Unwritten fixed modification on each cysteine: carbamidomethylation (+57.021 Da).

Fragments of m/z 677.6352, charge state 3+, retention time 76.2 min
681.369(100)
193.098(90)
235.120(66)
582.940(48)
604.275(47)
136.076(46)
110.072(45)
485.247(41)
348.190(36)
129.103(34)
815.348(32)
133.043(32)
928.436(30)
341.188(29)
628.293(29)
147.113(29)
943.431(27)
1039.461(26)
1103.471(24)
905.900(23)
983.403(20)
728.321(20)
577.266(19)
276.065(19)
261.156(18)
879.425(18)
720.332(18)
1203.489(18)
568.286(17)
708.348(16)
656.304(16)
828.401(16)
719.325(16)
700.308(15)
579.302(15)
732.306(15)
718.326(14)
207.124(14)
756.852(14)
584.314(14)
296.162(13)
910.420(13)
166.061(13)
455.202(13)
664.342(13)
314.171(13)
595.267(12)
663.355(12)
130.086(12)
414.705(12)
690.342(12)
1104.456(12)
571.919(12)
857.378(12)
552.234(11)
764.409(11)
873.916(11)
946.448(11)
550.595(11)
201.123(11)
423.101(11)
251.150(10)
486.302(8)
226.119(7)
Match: GYPHLCSICDM(+15.99)PVHSNK, firm, 99%
PTMs: oxidation on M11; Calculated mass: 2029.8808 Da; Matched intensity: 78%; Bonds covered: 15 of 16; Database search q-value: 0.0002; Residues the ladder does not order: G1-Y2
Fragment annotation: 110.072 [imm(H)], 129.103 [y(1)-H2O+], 130.086 [y(1)-NH3+], 133.043 [imm(C(cam))], 136.076 [imm(Y)], 147.113 [y(1)+], 193.098 [a(2)+], 201.123 [internal SI], 207.124 [internal PH-CO], 235.120 [internal PH], 251.150 [internal HL], 261.156 [y(2)+], 276.065 [internal CD], 341.188 [y(6)++], 348.190 [y(3)+], 414.705 [y(7)++], 423.101 [internal CDM(+15.99)], 455.202 [b(4)+], 485.247 [y(4)+], 552.234 [y(9)++], 568.286 [b(5)+], 571.919 [y(14)+++], 584.314 [y(5)+], 595.267 [internal PHLCS], 604.275 [y(15)+++], 656.304 [p-CH4SO+++], 663.355 [y(6)-H2O+], 664.342 [y(6)-NH3+], 681.369 [y(6)+], 700.308 [y(12)-CH4SO++], 708.348 [internal PHLCSI], 728.321 [b(6)+], 732.306 [y(12)++], 764.409 [y(7)-CH4SO+], 815.348 [b(7)+], 828.401 [y(7)+], 857.378 [y(14)++], 905.900 [y(15)++], 910.420 [b(8)-H2O+], 928.436 [b(8)+], 943.431 [y(8)+], 1039.461 [y(9)-CH4SO+], 1103.471 [y(9)+], 1203.489 [b(10)+]

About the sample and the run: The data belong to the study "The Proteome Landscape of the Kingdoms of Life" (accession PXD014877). Proteolysis was carried out with trypsin. Fragmentation was carried out by HCD, with Q Exactive as the instrument.